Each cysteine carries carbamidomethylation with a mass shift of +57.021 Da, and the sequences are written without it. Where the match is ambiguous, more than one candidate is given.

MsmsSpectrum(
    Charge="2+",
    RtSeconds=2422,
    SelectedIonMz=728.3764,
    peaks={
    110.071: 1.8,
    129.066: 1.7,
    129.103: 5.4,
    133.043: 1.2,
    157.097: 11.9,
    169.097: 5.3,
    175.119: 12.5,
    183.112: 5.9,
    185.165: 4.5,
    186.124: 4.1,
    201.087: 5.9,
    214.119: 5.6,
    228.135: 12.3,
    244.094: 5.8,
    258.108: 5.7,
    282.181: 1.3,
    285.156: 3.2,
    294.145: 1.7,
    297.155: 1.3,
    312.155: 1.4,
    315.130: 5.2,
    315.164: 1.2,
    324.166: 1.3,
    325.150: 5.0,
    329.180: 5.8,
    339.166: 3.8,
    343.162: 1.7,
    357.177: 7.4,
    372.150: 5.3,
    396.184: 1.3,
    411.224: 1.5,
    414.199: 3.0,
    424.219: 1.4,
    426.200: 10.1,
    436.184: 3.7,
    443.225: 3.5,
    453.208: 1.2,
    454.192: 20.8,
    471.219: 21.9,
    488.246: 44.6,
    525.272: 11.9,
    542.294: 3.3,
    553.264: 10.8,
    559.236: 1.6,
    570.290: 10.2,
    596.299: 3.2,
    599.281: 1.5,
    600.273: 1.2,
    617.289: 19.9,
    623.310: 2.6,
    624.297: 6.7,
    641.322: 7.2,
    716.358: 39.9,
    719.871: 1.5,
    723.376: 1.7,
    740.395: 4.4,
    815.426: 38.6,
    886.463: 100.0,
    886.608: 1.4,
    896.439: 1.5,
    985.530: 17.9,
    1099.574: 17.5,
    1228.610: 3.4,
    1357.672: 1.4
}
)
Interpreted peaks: y1 at 175.119; y4 at 488.246; y5 at 617.289; y6 at 716.358; y7 at 815.426; y8 at 886.463; y9 at 985.530; y10 at 1099.574; y11 at 1228.610; b2 at 157.097; b3 at 228.135; b4 at 357.177; b5 at 471.219; b6 at 570.290; b7 at 641.322; b8 at 740.395; y5-H2O at 599.281; b4-H2O at 339.166; b5-H2O at 453.208; b5-NH3 at 454.192; b6-NH3 at 553.264; b7-H2O at 623.310; b7-NH3 at 624.297; a2 at 129.103; a4 at 329.180; a5 at 443.225; a6 at 542.294; int(GA) at 129.066; int(NV-CO) at 186.124; int(AE) at 201.087; int(NV) at 214.119; int(EN) at 244.094; int(GAE) at 258.108; int(NVA) at 285.156; int(AEN) at 315.130; int(ENV-H2O) at 325.150; int(ENV) at 343.162; int(GAEN) at 372.150; int(AENV) at 414.199
Likeliest peptide: VGAENVAVVEPSER
Estimated confidence: 0.99
Modifications: none; Formula: C61H102N18O23; Monoisotopic mass: 1454.7365 Da; Precursor error: +1.2 ppm; Share of listed intensity explained: 87%; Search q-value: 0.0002; Taxon: Felis catus; Stretches of unproven order: V1-G2, P11-E13

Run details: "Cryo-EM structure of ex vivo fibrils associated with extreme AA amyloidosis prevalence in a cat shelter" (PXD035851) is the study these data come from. Species: Felis catus. Experimental condition: strain: domestic short hair; material: kidney; health: AA amyloidosis with renal failure; setting: animal shelter. The enzyme used for digestion was trypsin. Instrument: Q Exactive (fragmentation by HCD).